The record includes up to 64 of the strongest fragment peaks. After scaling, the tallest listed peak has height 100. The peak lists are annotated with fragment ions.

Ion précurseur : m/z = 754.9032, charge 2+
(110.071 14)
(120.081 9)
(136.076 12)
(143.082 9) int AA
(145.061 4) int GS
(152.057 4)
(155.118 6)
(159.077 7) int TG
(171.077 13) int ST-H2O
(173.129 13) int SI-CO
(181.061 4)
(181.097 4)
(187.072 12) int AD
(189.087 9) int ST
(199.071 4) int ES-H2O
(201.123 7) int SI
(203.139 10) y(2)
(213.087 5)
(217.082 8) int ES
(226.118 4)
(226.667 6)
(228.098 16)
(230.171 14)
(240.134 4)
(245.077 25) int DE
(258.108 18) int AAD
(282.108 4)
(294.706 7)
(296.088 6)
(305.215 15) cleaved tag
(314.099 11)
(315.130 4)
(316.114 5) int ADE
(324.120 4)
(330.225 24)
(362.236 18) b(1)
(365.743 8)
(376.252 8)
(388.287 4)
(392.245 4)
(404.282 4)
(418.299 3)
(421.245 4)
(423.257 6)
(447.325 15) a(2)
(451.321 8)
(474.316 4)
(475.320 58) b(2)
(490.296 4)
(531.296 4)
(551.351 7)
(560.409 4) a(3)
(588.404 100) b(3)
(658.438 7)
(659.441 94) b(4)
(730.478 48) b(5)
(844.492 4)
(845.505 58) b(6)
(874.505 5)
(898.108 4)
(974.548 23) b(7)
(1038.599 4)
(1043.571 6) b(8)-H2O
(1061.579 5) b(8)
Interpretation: [+304.2071]-GILAADESTGSIA
Confidence in the match: very high
Runners-up: n/a
Modified residues: a TMTpro tag on the N-terminus
Elemental formula: C58[13C]7H110N14[15N]2O24
Theoretical neutral mass: 1507.8054 Da
Bonds covered: 9 of 12
Species: Homo sapiens
Order not shown by the fragments: T9-S11, I12-A13

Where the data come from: Sample origin: Homo sapiens. Conditions of this sample: strain: LNCaP; material: nuclear lysate. Proteolysis was carried out with trypsin. Fragment spectra were generated by HCD and measured on Orbitrap Exploris 480.